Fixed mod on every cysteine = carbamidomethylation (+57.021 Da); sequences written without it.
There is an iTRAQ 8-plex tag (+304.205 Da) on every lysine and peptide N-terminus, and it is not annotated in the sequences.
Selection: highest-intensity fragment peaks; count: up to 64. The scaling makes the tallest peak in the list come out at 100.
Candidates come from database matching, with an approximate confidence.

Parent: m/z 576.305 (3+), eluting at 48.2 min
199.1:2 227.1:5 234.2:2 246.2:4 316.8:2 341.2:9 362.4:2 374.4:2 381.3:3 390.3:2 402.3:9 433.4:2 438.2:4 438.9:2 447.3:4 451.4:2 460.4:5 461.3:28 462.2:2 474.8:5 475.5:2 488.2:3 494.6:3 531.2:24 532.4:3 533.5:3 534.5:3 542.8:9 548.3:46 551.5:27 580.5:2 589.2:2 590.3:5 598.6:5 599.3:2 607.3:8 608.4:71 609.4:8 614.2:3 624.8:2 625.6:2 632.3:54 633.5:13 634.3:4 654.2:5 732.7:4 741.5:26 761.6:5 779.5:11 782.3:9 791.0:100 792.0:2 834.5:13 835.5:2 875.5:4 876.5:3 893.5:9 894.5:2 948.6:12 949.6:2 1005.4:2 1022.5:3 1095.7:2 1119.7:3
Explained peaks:
246.2  y2
402.3  y3
531.2  y4
632.3  y5
316.8  y5^2
779.5  y6
390.3  y6^2
893.5  y7
447.3  y7^2
1022.5  y8
1119.7  y9
461.3  b2
608.4  b3
834.5  b5
948.6  b6
474.8  b6^2
548.3  b7^2
741.5  b10^2
791.0  b11^2
438.2  y7-H2O^2
551.5  y9-H2O^2
433.4  a2
580.5  a3
782.3  b11-H2O^2 or b11-NH3^2
462.2  b2 13C
609.4  b3 13C
633.5  y5 13C
835.5  b5 13C
894.5  y7 13C
949.6  b6 13C
Peptide: GVFPENFTERVQ - near certain, 99%
Mods: only the fixed ones | Elemental formula: C71[13C]7H119N20[15N]O23 | Calculated mass: 1725.8993 Da | Backbone bonds with an ion: 10 of 11 | Neutral mass: 1725.893 Da | Order taken from the database: G1-V2

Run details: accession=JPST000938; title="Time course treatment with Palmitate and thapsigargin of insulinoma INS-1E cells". Species of origin: Rattus rattus. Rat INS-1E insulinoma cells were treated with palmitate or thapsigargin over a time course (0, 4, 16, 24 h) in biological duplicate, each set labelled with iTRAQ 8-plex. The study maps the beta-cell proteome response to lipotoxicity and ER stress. Proteolytic enzyme: trypsin. Which instrument and fragmentation? LTQ Orbitrap Velos and CID. Expect fragment mass errors of up to 0.5 m/z.